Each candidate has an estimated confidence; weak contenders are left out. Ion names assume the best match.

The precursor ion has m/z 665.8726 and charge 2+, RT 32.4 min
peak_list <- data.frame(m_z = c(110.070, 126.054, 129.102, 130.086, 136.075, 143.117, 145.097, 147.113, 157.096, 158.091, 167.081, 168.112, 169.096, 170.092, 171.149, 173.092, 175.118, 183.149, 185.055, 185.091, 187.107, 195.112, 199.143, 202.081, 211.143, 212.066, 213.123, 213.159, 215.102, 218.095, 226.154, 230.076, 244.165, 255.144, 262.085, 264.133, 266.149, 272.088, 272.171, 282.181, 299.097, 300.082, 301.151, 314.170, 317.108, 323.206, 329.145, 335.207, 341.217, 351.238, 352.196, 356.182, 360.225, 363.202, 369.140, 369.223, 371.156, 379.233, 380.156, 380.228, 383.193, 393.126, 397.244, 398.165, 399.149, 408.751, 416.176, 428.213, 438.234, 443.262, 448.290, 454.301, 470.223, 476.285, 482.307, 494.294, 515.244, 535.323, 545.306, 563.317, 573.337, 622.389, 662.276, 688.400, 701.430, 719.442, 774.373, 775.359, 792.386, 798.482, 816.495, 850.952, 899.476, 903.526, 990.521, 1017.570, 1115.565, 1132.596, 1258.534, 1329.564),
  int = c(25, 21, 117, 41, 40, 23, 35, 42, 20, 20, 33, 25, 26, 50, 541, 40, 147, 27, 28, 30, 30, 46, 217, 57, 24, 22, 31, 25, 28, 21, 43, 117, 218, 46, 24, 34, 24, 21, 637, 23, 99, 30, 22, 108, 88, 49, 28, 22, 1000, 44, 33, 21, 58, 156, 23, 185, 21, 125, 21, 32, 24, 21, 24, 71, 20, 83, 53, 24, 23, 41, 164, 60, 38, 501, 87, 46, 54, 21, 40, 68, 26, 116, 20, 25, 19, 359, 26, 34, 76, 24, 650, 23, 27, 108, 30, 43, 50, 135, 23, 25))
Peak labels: 341.217: y3; 816.495: y8; 171.149: a2; 476.285: int. PPPAL; 719.442: y7; 244.165: y2; 199.143: b2; 363.202: int. PPPA; 1132.596: y11; 379.233: int. PPAL; 230.076: int. DN; 129.102: y1-H2O; 622.389: y6; 314.170: b3; 903.526: y9; 299.097: int. DNS-H2O; 317.108: int. DNS; 408.751: y8²⁺; 454.301: y4; 360.225: y7²⁺; 202.081: int. NS; 515.244: b5; 416.176: int. VDNS; 1115.565: y11-NH3; 323.206: y3-H2O; 195.112: int. PP; 226.154: y2-H2O; 1017.570: y10; 147.113: y1; 130.086: y1-NH3; 443.262: y9-H2O²⁺; 167.081: int. SP-H2O; 990.521: b10; 185.091: int. SP; 187.107: int. VD-CO; 329.145: int. VDN; 215.102: int. VD; 183.149: int. LP-CO; 573.337: int. PPPALP; 169.096: int. PA; 428.213: b4; 266.149: int. PPA; 211.143: int. LP; 282.181: int. PAL; 157.096: int. SP-CO
Hits:
1) VVDNSPPPALPPK (99%)
Modifications: none; Chemical formula: C61H99N15O18; Theoretical neutral mass: 1329.7293 Da; Precursor mass error: +1.0 ppm; Matched intensity: 68%; Protein: Rap guanine nucleotide exchange factor 1 (RAPGEF1, Q13905); Taxon: Homo sapiens; Observed mass: 1329.731 Da

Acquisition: Material from Homo sapiens was analysed. The sample: clinical group: histologically normal; time: adult; material: CD8+ T cells; extract: basic reversed-phase peptide fractionation; method: basic reversed-phase fractionation, LTQ Orbitrap Elite; fraction: 27. enzyme=trypsin. Fragmentation mode: HCD.